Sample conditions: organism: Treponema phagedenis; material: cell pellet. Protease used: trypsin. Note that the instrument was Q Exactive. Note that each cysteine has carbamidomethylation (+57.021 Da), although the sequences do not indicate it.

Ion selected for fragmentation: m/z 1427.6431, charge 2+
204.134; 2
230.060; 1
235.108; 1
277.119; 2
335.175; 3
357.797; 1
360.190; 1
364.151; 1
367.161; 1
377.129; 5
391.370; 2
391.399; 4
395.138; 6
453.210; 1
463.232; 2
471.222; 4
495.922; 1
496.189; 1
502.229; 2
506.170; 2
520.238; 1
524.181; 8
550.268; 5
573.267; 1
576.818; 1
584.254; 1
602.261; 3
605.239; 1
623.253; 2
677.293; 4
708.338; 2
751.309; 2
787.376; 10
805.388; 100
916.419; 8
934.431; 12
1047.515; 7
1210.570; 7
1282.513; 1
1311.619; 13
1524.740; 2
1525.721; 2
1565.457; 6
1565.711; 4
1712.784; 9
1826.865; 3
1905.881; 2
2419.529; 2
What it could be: {"CSFEVGAYDLGMNVTYLEPGTSQMGK": "99%"}
Mods: only the fixed ones
Formula: C123H188N30O42S3
Precursor error: +2.0 ppm
Cleavages seen: 16 of 25
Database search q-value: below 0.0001
From protein: Ornithine carbamoyltransferase (argI, A0A0B7GUI7)
Order taken from the database: C1-F3, G6-A7, Y8-L10, G11-M12, N13-V14, G20-T21, G25-K26
Peaks accounted for: 204.134 = y2, 335.175 = y3, 463.232 = y4, 550.268 = y5, 708.338 = y7, 805.388 = y8, 934.431 = y9, 1047.515 = y10, 1210.570 = y11, 1311.619 = y12, 1524.740 = y14, 1712.784 = y16, 395.138 = b3, 524.181 = b4, 623.253 = b5, 751.309 = b7, 787.376 = y8-H2O, 916.419 = y9-H2O, 230.060 = b2-H2O, 377.129 = b3-H2O, 506.170 = b4-H2O, 605.239 = b5-H2O, 496.189 = a4, 235.108 = internal SF, 277.119 = internal FE, 364.151 = internal SFE, 471.222 = internal PGTSQ, 602.261 = internal PGTSQM